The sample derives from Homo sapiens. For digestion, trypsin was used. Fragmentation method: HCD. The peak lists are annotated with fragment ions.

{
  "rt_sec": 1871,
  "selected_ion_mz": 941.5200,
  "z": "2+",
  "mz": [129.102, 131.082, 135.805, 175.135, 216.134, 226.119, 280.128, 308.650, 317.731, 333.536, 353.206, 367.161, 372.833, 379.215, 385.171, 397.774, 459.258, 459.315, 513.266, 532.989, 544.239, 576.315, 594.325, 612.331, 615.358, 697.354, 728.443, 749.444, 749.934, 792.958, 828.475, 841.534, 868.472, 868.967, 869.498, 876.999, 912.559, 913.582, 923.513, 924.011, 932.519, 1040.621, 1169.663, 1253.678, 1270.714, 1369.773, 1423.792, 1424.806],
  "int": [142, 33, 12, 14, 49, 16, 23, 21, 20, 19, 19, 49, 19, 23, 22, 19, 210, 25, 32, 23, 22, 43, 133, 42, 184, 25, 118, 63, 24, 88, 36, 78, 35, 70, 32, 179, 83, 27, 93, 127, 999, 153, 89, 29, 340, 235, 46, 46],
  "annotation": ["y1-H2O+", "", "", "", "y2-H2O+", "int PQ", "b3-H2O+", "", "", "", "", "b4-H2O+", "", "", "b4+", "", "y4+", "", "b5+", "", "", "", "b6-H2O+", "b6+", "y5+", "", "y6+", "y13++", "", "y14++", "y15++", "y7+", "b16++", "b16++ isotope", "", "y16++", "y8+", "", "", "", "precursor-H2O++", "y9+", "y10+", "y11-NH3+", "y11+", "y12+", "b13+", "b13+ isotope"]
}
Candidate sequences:
  EPASKVTEQALLRPQSK [secure]
Formula: C81H140N24O27; Theoretical neutral mass: 1881.0320 Da; Matched intensity: 85%; Bonds covered: 14 of 16; Protein's organism: Homo sapiens; Observed mass: 1881.025 Da